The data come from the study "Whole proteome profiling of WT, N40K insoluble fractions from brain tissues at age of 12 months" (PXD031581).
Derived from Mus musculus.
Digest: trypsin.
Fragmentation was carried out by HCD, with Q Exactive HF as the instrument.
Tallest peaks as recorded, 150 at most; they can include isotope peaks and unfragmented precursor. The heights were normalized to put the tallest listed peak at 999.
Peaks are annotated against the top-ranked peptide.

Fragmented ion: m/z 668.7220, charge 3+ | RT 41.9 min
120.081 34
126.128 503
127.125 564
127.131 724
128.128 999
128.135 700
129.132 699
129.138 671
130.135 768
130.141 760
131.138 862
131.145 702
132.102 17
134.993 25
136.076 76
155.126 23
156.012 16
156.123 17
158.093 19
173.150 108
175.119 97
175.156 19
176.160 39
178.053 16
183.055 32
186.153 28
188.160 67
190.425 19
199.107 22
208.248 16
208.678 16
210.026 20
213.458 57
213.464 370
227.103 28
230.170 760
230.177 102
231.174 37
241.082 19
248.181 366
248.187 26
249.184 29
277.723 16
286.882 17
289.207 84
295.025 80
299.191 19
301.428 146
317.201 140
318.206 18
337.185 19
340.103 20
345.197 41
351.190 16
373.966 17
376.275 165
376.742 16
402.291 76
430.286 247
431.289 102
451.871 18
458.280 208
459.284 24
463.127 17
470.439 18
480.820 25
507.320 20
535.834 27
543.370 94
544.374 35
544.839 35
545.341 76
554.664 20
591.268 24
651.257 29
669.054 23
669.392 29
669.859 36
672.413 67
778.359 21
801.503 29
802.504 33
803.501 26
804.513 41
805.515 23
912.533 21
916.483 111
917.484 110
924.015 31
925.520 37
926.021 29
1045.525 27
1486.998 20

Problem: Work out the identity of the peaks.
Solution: 376.275 [y1 +K(+229.16)] | 544.839 [y5(2+)] | 317.201 [b1 +(+229.16)-S] | 430.286 [b2 +L] | 543.370 [b3 +I] | 672.413 [b4 +E] | 916.483 [b6 +ED] | 1045.525 [b7 +E] | 535.834 [y5-H2O(2+)] | 289.207 [a1] | 402.291 [a2] | 230.170 [intact tag] | 126.128 [reporter ion] | 127.125 [reporter ion] | 127.131 [reporter ion] | 128.128 [reporter ion] | 128.135 [reporter ion] | 129.132 [reporter ion] | 129.138 [reporter ion] | 130.135 [reporter ion] | 130.141 [reporter ion] | 131.138 [reporter ion] | 131.145 [reporter ion] | 231.174 [intact tag 13C] | 318.206 [b1 13C] | 431.289 [b2 13C] | 544.374 [b3 13C] | 917.484 [b6 13C]

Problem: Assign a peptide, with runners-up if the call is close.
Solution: (+229.16)-SLIEEDEPEK(+229.16)K(+229.16) (high, 99%)

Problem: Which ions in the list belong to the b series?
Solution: b1, b2, b3, b4, b6 and b7.